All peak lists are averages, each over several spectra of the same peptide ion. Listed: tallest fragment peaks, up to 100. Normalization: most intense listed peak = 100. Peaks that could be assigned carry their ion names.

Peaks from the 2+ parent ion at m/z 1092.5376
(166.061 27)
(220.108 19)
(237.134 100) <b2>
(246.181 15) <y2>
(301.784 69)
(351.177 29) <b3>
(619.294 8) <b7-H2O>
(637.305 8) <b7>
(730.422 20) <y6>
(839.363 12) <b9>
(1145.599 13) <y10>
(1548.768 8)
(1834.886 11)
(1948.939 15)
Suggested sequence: VHNGGTASDTVVNSDGWQIVK
Confidence in the match: 0.90
Chemical formula: C93H146N28O33; Monoisotopic mass: 2183.0607 Da; Share of listed intensity explained: 58%; Cleavages seen: 7 of 20; Protein match: Antigen 43 (flu, P39180); Taxon: Escherichia coli

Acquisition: Sampled organism(s): Escherichia coli. Fragmented by HCD.